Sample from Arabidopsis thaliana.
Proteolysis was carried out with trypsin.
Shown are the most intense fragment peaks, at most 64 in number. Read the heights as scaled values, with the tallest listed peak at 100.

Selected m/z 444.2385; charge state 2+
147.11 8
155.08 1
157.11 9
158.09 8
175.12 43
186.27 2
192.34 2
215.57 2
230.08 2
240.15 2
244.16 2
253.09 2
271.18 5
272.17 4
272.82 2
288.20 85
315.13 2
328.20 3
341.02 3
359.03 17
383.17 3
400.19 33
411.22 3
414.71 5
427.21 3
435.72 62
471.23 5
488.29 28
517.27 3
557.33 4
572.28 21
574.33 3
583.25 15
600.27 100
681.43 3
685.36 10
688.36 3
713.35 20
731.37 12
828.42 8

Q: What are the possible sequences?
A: RQDAEIR (confidence 98%)

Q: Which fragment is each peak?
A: 157.11 [y1-H2O] | 158.09 [y1-NH3] | 175.12 [y1] | 271.18 [y2-NH3] | 288.20 [y2] | 315.13 [int QDA] | 383.17 [b3-NH3] | 400.19 [b3] | 435.72 [p-NH3^2+] | 471.23 [b4] | 488.29 [y4] | 572.28 [a5] | 583.25 [b5-NH3] | 600.27 [b5] | 685.36 [a6] | 713.35 [b6] | 731.37 [y6]